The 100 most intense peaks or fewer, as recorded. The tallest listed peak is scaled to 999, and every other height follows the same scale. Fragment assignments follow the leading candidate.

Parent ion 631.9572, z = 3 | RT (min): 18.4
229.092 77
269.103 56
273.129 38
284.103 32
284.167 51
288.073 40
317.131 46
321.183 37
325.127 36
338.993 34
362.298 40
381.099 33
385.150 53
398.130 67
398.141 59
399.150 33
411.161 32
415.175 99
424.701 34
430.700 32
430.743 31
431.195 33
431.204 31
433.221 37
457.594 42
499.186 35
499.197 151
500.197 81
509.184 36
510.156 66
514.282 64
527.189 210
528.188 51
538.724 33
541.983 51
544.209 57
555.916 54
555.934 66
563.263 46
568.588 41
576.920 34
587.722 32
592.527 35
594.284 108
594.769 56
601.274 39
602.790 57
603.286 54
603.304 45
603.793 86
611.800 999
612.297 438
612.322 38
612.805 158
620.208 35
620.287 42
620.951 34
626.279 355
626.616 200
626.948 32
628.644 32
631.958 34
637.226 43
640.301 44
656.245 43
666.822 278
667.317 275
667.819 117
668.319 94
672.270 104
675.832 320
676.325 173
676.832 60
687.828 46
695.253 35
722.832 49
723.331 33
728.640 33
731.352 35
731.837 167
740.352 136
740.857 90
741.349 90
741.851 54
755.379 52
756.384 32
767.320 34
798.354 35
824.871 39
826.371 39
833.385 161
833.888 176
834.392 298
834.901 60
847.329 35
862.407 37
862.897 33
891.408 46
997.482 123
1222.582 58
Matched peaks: 284.167 -> y2 +HK, 755.379 -> y6, 997.482 -> y8 +NQ, 563.263 -> y9^2 +Q, 1222.582 -> y10 +P, 611.800 -> y10^2, 675.832 -> y11^2 +Q, 740.352 -> y12^2 +E, 833.385 -> y13^2 +W, 229.092 -> b2 +(cam)-GN, 415.175 -> b3 +W, 544.209 -> b4 +E, 672.270 -> b5 +Q, 433.221 -> y7-H2O^2, 602.790 -> y10-H2O^2, 666.822 -> y11-H2O^2, 731.352 -> y12-H2O^2, 731.837 -> y12-NH3^2, 824.871 -> y13-NH3^2, 398.141 -> b3-NH3, 527.189 -> b4-NH3, 626.279 -> p-NH3^3, 631.958 -> p^3, 528.188 -> b4-NH3 M+1, 603.286 -> y10-H2O^2 M+1, 612.297 -> y10^2 M+1, 612.805 -> y10^2 M+2, 626.616 -> p-NH3^3 M+1, 626.948 -> p-NH3^3 M+2, 667.317 -> y11-H2O^2 M+1, 667.819 -> y11-H2O^2 M+2, 668.319 -> y11-H2O^2 M+3, 740.857 -> y12^2 M+1, 756.384 -> y6 M+1, 833.888 -> y13^2 M+1, 834.392 -> y13^2 M+2
ID: (cam)-GNWEQPQNQNQTQHK (0.70)
Precursor neutral mass: 1892.850 Da

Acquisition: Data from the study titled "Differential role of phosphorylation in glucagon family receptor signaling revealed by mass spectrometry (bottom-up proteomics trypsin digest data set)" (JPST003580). Material from Homo sapiens was analysed. The study asks which C-terminal tail residues of glucagon-family class B1 GPCRs (GCGR, GIPR, GLP-1R) become phosphorylated after agonist stimulation. In this bottom-up dataset, HEK293-derived cells transiently expressing FLAG-tagged GCGR or GIPR were stimulated for 10 min with 1 µM native peptide agonist or DMSO vehicle. In a further GCGR experiment, cells were treated with a biotinylated agonist or antagonist and the receptor was enriched on streptavidin. Receptors were immunoprecipitated or enriched and digested with trypsin for phosphopeptide quantification. Sample conditions: strain: FreeStyle 293-F; material: cells; treatment: biotinylated GCGR agonist; dose: 1 µM; time: 10 min. The protease here was trypsin.